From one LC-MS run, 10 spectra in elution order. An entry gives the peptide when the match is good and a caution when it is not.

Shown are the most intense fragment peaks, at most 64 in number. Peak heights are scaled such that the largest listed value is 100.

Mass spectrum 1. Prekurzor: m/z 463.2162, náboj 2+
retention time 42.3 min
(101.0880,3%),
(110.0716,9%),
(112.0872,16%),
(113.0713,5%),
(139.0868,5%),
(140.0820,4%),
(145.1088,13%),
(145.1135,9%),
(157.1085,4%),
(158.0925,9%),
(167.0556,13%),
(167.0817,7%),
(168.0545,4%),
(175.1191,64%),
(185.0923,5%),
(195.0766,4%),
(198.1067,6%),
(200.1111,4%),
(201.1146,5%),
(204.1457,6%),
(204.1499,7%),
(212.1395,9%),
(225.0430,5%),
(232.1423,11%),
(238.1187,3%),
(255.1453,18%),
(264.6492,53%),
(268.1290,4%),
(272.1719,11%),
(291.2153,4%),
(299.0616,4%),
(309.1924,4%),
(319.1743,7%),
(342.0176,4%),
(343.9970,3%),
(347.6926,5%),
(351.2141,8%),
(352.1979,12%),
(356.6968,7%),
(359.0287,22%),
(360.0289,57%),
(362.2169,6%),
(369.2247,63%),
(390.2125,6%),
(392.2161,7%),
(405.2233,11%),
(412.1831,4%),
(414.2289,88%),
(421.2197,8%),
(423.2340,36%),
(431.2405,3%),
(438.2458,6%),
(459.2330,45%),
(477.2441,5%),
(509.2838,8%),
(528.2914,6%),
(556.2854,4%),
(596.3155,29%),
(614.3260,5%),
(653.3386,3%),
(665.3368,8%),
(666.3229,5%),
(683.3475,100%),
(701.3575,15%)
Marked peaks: 414.2289: p-H3PO4++, 175.1191: y1, 369.2247: y3, 459.2330: b4-H3PO4, 596.3155: y6-H3PO4, 255.1453: y2-NH3, 112.0872: immonium R-NH3, 145.1088: intact tag, 352.1979: y3-NH3, 232.1423: b1, 272.1719: y2, 158.0925: y1-NH3, 351.2141: y3-H2O, 509.2838: y5-H3PO4, 319.1743: b2, 362.2169: a3, 438.2458: y4-H3PO4, 204.1457: a1, 390.2125: b3, 157.1085: y1-H2O, 556.2854: b5-H3PO4, 653.3386: b6-H3PO4
Matches:
  [iTRAQ4plex]-SSAS[Phospho]PPR [0.99]
Bonds covered: 6 of 6; Taxon: Mus musculus; Precursor neutral mass: 924.418 Da

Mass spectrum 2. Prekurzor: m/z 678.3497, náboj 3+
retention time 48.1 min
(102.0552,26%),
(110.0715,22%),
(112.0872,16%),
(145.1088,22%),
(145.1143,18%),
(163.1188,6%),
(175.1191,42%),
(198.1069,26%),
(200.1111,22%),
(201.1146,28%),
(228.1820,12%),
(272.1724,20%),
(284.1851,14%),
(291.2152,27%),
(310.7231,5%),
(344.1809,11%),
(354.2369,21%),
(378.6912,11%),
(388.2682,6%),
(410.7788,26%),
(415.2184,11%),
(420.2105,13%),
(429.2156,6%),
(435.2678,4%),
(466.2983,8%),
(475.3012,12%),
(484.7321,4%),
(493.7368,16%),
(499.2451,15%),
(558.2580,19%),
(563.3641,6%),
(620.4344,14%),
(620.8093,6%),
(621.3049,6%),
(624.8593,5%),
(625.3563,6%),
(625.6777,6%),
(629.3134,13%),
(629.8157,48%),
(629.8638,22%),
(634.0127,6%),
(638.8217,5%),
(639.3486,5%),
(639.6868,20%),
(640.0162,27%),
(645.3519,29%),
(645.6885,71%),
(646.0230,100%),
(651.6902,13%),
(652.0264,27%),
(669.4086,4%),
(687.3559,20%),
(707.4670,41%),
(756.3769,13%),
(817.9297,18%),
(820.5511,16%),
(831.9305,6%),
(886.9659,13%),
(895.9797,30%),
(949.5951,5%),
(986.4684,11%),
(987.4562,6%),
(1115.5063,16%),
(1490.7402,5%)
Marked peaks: 646.0230: p-H3PO4+++ M+1, 645.6885: p-H3PO4+++, 707.4670: y4, 291.2152: y1, 410.7788: y5++, 102.0552: immonium E, 145.1088: intact tag, 354.2369: y4++, 687.3559: b5, 558.2580: b9-H3PO4++, 817.9297: y13-H3PO4++, 1115.5063: b9-H3PO4, 112.0872: immonium R-NH3, 820.5511: y5, 493.7368: b8-H3PO4++, 620.4344: y3, 756.3769: b6-H3PO4, 475.3012: y6++, 986.4684: b8-H3PO4, 378.6912: b6-H3PO4++, 344.1809: b5++, 466.2983: y6-H2O++, 429.2156: b7-H3PO4++, 625.3563: y9-H3PO4++ M+1, 949.5951: y6, 624.8593: y9-H3PO4++, 310.7231: y3++
Matches:
  [iTRAQ4plex]-RPSSDS[Phospho]TEELSGK[iTRAQ4plex]K[iTRAQ4plex] [0.95]
Bonds covered: 6 of 13; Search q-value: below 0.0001; Taxon: Mus musculus; Precursor neutral mass: 2032.027 Da

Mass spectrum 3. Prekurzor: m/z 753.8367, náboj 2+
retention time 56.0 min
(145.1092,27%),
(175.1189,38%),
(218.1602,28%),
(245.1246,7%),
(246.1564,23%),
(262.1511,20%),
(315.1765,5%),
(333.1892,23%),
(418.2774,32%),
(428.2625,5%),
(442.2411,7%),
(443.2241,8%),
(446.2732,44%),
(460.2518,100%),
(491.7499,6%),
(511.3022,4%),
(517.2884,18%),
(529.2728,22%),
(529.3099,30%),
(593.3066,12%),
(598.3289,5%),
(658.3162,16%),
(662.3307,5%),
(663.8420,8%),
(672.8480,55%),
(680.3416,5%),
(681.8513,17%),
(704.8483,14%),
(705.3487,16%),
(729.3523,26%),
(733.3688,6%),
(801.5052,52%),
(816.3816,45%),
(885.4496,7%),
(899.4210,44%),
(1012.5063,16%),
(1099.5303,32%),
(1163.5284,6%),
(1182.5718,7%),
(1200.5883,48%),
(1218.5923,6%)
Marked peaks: 460.2518: y4, 816.3816: y8-H3PO4, 446.2732: b3, 175.1189: y1, 418.2774: a3, 529.3099: b4-CH4SO, 218.1602: a1, 145.1092: intact tag, 729.3523: y7-H3PO4, 246.1564: b1, 333.1892: b2, 529.2728: y5-H3PO4, 262.1511: y2, 705.3487: p-H3PO4++ M+1, 658.3162: y6-H3PO4, 704.8483: p-H3PO4++, 593.3066: b4, 443.2241: y4-NH3, 442.2411: y4-H2O, 245.1246: y2-NH3, 733.3688: b6-H2O, 1163.5284: y11-H3PO4, 680.3416: b5, 315.1765: b2-H2O, 662.3307: b5-H2O, 428.2625: b3-H2O
Matches:
  [iTRAQ4plex]-TSLM[Oxidation]SAES[Phospho]PTSR [0.99]
Bonds covered: 8 of 11; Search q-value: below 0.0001; Taxon: Mus musculus; Precursor neutral mass: 1505.659 Da

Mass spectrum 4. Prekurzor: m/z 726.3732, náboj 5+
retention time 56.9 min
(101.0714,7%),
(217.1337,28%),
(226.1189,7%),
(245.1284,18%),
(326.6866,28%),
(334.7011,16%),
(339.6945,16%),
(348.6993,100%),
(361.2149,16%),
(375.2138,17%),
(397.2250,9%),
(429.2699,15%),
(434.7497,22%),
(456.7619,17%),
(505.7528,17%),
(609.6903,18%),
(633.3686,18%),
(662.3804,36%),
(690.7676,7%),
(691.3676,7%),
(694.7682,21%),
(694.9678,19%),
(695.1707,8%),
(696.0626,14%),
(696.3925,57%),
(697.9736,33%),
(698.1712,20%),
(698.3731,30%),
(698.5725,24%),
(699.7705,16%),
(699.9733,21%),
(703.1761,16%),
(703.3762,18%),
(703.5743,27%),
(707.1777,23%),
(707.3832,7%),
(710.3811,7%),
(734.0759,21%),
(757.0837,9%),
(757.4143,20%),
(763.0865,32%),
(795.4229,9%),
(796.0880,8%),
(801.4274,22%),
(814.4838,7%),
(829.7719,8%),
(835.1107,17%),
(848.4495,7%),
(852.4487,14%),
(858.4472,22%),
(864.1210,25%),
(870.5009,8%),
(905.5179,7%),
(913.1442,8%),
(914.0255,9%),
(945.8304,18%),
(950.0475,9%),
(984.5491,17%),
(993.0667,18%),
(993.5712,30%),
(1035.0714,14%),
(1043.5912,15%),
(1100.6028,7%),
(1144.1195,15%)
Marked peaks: 348.6993: b5-H3PO4++, 696.3925: b5-H3PO4, 662.3804: y15+++, 763.0865: y18+++, 993.5712: y15++ M+1, 217.1337: internal PF-CO, 864.1210: y21+++, 801.4274: y19+++, 734.0759: y17+++, 609.6903: y13+++, 245.1284: internal PF, 633.3686: y14+++, 993.0667: y15++, 984.5491: y15-NH3++, 835.1107: y20+++, 429.2699: b2, 1043.5912: y16++, 1144.1195: y18++, 696.0626: y16+++, 1035.0714: y16-NH3++, 397.2250: b6-H3PO4++, 914.0255: y13++, 913.1442: y22+++, 101.0714: immonium Q, 814.4838: y11++, 905.5179: y13-NH3++, 1100.6028: y17++
Matches:
  [iTRAQ4plex]-QRPTS[Phospho]PFSTDSNTSAAQNQSQRPRPTK[iTRAQ4plex]K[iTRAQ4plex] [0.85]
Bonds covered: 12 of 27; Taxon: Mus musculus; Precursor neutral mass: 3626.830 Da

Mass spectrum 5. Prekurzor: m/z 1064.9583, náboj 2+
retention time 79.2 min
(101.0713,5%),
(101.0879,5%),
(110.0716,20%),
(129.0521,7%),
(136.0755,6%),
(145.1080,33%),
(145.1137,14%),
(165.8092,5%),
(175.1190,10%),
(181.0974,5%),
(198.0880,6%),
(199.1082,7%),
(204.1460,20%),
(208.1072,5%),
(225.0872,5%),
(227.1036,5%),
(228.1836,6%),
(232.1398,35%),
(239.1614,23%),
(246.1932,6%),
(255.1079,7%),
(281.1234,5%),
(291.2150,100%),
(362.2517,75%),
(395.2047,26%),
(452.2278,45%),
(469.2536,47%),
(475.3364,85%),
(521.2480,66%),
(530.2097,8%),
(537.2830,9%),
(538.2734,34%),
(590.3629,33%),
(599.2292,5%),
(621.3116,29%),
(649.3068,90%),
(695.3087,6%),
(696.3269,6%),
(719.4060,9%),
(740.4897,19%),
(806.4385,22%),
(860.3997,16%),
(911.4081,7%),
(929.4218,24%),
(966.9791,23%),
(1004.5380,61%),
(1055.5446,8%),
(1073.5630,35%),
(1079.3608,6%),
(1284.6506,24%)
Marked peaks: 291.2150: y1, 649.3068: b5-H3PO4, 475.3364: y3, 362.2517: y2, 521.2480: b4-H3PO4, 1004.5380: y8, 452.2278: b3, 1073.5630: y9-H3PO4, 232.1398: b1, 145.1080: intact tag, 590.3629: y4, 395.2047: b2, 1284.6506: y11-H3PO4, 806.4385: y6, 204.1460: a1, 860.3997: b7-H3PO4, 537.2830: y9-H3PO4++, 719.4060: y5, 530.2097: internal PTSED, 199.1082: internal PT, 136.0755: immonium Y, 101.0713: immonium Q, 181.0974: internal PT-H2O
Matches:
  [iTRAQ4plex]-SYGS[Phospho]QPNS[Phospho]PTSEDLAK[iTRAQ4plex] [0.99]
Bonds covered: 10 of 15; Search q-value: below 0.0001; Taxon: Mus musculus; Precursor neutral mass: 2127.902 Da

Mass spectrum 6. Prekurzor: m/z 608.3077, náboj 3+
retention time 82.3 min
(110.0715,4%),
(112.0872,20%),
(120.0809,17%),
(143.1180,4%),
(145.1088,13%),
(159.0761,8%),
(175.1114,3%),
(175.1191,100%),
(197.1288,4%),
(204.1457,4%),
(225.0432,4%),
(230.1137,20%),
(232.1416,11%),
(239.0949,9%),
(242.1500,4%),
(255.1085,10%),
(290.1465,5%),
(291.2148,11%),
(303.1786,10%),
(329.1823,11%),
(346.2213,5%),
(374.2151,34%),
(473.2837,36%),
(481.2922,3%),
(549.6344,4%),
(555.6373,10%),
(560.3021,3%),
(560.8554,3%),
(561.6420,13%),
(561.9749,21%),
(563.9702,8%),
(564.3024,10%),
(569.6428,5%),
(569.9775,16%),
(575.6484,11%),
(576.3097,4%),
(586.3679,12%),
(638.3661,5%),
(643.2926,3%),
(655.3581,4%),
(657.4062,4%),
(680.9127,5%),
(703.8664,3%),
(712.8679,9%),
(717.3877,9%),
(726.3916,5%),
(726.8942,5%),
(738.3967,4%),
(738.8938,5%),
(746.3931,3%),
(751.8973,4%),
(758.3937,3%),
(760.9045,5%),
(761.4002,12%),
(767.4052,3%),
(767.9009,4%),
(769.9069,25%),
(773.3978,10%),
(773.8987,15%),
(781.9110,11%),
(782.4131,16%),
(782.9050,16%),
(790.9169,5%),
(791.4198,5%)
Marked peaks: 175.1191: y1, 473.2837: b4, 374.2151: b3, 112.0872: immonium R-NH3, 120.0809: immonium F, 145.1088: intact tag, 586.3679: b5, 232.1416: b1, 575.6484: p-H3PO4+++, 303.1786: b2, 346.2213: a3, 290.1465: y2, 657.4062: b6, 242.1500: internal AAV, 204.1457: a1
Matches:
  [iTRAQ4plex]-SAAVIAFRS[Phospho]SYRDR [0.45]
  [iTRAQ4plex]-SAAVIAFRSS[Phospho]YRDR [0.45]
  [iTRAQ4plex]-SAAVIAFRSSY[Phospho]RDR [0.05]
Positional isomers that this scan does not fully resolve.
Taxon: Mus musculus; Precursor neutral mass: 1821.901 Da

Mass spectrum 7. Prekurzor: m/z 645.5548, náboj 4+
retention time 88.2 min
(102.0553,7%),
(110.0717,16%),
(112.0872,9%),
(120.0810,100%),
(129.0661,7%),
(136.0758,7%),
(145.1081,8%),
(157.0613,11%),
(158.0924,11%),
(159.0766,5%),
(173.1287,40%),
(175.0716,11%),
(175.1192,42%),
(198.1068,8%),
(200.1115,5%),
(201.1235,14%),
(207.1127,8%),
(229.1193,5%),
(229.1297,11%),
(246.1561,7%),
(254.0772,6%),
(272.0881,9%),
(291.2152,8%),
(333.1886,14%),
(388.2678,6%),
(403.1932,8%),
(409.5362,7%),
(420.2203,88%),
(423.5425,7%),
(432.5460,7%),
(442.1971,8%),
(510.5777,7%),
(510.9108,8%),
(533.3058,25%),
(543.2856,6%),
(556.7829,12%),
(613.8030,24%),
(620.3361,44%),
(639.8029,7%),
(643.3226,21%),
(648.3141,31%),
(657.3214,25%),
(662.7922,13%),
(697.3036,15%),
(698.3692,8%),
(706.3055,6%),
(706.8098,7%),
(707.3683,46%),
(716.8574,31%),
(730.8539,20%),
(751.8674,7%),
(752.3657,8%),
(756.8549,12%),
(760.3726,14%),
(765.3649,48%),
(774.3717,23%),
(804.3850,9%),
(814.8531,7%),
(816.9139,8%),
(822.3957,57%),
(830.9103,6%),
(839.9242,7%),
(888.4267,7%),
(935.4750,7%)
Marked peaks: 120.0810: immonium F, 420.2203: y4, 707.3683: y7, 620.3361: y6, 175.1192: y1, 173.1287: internal SL-CO, 533.3058: y5, 657.3214: b11-H3PO4++, 613.8030: b10-H3PO4++, 774.3717: b13-H3PO4++, 730.8539: b12-H3PO4++, 697.3036: b11-H2O++, 201.1235: internal SL, 333.1886: y3, 662.7922: b10++, 556.7829: b9-H3PO4++, 229.1297: y2-NH3, 158.0924: y1-NH3, 175.0716: internal SS, 157.0613: internal SS-H2O, 112.0872: immonium R-NH3, 804.3850: y8-NH3, 403.1932: y4-NH3, 442.1971: b10+++, 145.1081: intact tag, 698.3692: b6-H3PO4, 246.1561: y2, 102.0553: immonium E, 706.8098: b11++ M+1, 830.9103: b14-H3PO4++, 706.3055: b11++, 159.0766: internal SA
Matches:
  [iTRAQ4plex]-RGVS[Phospho]GDREENSFSLNSSISSAR [0.99]
Bonds covered: 9 of 21; Taxon: Mus musculus; Precursor neutral mass: 2578.190 Da

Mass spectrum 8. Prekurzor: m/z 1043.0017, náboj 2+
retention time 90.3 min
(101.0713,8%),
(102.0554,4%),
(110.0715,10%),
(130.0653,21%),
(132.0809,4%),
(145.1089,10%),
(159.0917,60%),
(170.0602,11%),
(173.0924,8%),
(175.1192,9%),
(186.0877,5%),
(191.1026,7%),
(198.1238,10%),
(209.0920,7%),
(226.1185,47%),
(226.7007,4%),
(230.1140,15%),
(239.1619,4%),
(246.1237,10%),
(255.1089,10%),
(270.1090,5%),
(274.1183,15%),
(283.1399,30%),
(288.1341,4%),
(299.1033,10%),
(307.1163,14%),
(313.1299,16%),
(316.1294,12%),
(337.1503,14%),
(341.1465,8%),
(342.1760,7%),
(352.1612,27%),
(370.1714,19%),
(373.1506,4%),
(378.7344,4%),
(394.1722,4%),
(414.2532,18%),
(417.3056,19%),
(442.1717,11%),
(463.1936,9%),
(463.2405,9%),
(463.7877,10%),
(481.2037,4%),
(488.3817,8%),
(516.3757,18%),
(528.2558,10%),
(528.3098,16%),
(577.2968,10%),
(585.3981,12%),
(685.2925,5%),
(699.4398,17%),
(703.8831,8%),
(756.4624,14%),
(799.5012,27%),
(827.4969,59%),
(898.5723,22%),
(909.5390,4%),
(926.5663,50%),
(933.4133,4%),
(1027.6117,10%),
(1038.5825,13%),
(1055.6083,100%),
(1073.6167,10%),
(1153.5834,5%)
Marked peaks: 1055.6083: b8-H3PO4, 159.0917: immonium W, 827.4969: b6-H3PO4, 926.5663: b7-H3PO4, 226.1185: internal PQ, 283.1399: internal PQG, 417.3056: b1, 370.1714: internal PQGS, 516.3757: b2, 699.4398: b4-H3PO4, 528.3098: b8-H3PO4++, 230.1140: y3-H2O, 274.1183: internal SW, 756.4624: b5-H3PO4, 585.3981: b3-H3PO4, 316.1294: internal WE, 198.1238: internal PQ-CO, 145.1089: intact tag, 246.1237: internal SW-CO, 577.2968: b8++, 488.3817: a2, 101.0713: immonium Q, 173.0924: y2-H2O, 191.1026: y2, 342.1760: internal NGAV, 186.0877: internal QG, 685.2925: internal PQGSWE, 1153.5834: b8, 102.0554: immonium E, 288.1341: internal WE-CO, 373.1506: internal WEG
Matches:
  [iTRAQ4plex]-K[iTRAQ4plex]VS[Phospho]NGAVEPQGSWEGTA [0.99]
Bonds covered: 4 of 16; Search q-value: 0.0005; Taxon: Mus musculus; Precursor neutral mass: 2083.989 Da

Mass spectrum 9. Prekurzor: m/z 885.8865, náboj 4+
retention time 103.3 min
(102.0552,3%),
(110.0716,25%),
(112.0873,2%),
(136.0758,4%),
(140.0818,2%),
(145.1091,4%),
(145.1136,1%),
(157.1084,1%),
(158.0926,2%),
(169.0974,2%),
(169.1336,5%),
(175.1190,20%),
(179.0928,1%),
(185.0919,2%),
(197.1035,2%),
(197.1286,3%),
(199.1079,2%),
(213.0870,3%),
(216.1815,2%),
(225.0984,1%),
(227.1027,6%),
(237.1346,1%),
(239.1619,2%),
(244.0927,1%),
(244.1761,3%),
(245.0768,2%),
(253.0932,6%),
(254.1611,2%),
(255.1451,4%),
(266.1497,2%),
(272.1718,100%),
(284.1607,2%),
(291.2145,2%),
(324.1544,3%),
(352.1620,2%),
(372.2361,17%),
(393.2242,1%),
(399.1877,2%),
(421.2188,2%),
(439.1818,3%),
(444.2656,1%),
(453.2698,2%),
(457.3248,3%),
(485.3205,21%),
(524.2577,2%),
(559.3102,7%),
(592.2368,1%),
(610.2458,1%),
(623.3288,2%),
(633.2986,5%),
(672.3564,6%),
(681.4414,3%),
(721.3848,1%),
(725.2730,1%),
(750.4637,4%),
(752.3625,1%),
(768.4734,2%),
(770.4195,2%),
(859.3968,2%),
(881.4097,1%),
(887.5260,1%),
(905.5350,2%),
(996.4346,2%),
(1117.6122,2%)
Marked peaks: 272.1718: y2, 110.0716: immonium H, 485.3205: b3, 175.1190: y1, 372.2361: b2, 559.3102: b9++, 227.1027: internal PE, 253.0932: internal HD, 672.3564: b11++, 633.2986: internal PVSHPD, 169.1336: internal PV-CO, 145.1091: intact tag, 136.0758: immonium Y, 255.1451: y2-NH3, 750.4637: b6-H2O, 457.3248: a3, 681.4414: b5, 213.0870: internal PD, 197.1286: internal PV, 102.0552: immonium E, 244.1761: b1, 324.1544: internal PEP, 439.1818: internal PDPE, 254.1611: y2-H2O, 199.1079: internal PE-CO, 399.1877: internal PVSD, 421.2188: internal PVSH, 524.2577: y4, 352.1620: internal VHD, 284.1607: internal PVS, 768.4734: b6, 1117.6122: b9, 770.4195: b13++, 216.1815: a1, 623.3288: y5, 266.1497: internal PVS-H2O, 245.0768: internal ED, 453.2698: b7++, 112.0873: immonium R-NH3, 996.4346: y8, 197.1035: internal SH-CO, 158.0926: y1-NH3, 905.5350: b7, 185.0919: internal PD-CO, 237.1346: internal VH, 752.3625: y6, 887.5260: b7-H2O, 444.2656: b7-H2O++, 225.0984: internal SH, 881.4097: y7, 244.0927: internal NE, 157.1084: y1-H2O
Matches:
  [iTRAQ4plex]-VQIPVSHPDPEPVSDNEDDSY[Phospho]DEEVHDPR [0.40]
  [iTRAQ4plex]-VQIPVSHPDPEPVS[Phospho]DNEDDSYDEEVHDPR [0.35]
  [iTRAQ4plex]-VQIPVSHPDPEPVSDNEDDS[Phospho]YDEEVHDPR [0.25]
Positional isomers that this scan does not fully resolve.
Taxon: Mus musculus; Precursor neutral mass: 3539.517 Da

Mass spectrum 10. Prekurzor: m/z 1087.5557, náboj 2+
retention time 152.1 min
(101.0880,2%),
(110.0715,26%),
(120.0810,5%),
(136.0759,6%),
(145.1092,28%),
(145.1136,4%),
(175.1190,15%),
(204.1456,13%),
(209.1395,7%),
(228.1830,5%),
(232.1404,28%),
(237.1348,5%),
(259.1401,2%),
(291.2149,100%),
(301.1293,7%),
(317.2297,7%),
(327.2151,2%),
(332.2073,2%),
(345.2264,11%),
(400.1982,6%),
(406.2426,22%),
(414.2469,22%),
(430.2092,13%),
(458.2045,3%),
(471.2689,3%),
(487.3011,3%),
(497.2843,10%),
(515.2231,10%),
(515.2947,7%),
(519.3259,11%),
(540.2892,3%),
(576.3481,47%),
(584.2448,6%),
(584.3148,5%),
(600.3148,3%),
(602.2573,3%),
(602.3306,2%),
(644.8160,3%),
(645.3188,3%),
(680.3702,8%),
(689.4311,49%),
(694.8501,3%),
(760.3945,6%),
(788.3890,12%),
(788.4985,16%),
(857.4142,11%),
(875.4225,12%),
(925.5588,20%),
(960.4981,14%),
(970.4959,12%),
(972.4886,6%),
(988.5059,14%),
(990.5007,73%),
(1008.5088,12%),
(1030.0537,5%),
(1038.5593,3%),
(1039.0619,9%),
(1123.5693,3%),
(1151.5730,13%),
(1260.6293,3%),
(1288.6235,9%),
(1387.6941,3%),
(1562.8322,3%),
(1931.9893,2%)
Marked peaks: 291.2149: y1, 689.4311: y5, 576.3481: y4, 145.1092: intact tag, 232.1404: b1, 110.0715: immonium H, 414.2469: b3-H3PO4, 406.2426: y2, 925.5588: y7, 788.4985: y6, 988.5059: b9-H3PO4, 1151.5730: b10-H3PO4, 204.1456: a1, 788.3890: b7-H3PO4, 875.4225: b8-H3PO4, 345.2264: b2, 519.3259: y3, 1288.6235: b11-H3PO4, 515.2947: b4-H3PO4, 301.1293: internal YH, 209.1395: internal HV-CO, 317.2297: a2, 136.0759: immonium Y, 400.1982: internal YHV, 237.1348: internal HV, 1038.5593: p-H3PO4++, 1387.6941: b12-H3PO4, 645.3188: b11-H3PO4++ M+1, 644.8160: b11-H3PO4++, 602.3306: b5-H3PO4, 327.2151: b2-H2O
Matches:
  [iTRAQ4plex]-SLS[Phospho]TSGESLYHVLGLDK[iTRAQ4plex] [0.85]
  [iTRAQ4plex]-SLST[Phospho]SGESLYHVLGLDK[iTRAQ4plex] [0.10]
Positional isomers that this scan does not fully resolve.
Bonds covered: 9 of 16; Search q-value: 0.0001; Taxon: Mus musculus; Precursor neutral mass: 2173.097 Da

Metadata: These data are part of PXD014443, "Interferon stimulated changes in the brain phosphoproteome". Taxonomy: Mus musculus. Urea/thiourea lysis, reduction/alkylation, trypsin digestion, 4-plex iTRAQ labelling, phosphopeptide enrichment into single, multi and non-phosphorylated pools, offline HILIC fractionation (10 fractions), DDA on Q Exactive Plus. Conditions of this sample: material: primary astrocytes; extract: singly phosphorylated peptides; fraction: 2. The proteins underwent trypsin digestion.